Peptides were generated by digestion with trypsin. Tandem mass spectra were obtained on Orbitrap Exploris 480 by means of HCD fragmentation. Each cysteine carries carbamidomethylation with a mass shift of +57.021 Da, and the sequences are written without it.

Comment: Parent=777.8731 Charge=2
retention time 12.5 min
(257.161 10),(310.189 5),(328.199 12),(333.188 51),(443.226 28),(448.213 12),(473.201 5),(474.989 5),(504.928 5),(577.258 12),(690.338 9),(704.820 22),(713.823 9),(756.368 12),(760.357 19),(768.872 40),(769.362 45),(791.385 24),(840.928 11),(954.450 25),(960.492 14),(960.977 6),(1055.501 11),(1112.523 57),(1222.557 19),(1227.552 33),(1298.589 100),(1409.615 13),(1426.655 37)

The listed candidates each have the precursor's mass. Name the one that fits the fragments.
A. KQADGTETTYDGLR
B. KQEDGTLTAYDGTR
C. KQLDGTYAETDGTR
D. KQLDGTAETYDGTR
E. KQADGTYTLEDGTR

The answer is E, KQADGTYTLEDGTR. Matched b and y ions stand at 10 for A, 7 for B, 7 for C, 7 for D and 16 for E.

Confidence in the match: high
Labelled peaks:
b2 257.161
b3-H2O 310.189
b3 328.199
y3 333.188
b4 443.226
y4 448.213
y5 577.258
y6 690.338
y13-H2O++ 704.820
y13++ 713.823
precursor-H2O++ 768.872
precursor-NH3++ 769.362
y7 791.385
y8 954.450
y9 1055.501
y10 1112.523
b11 1222.557
y11 1227.552
y12 1298.589
y13-NH3 1409.615
y13 1426.655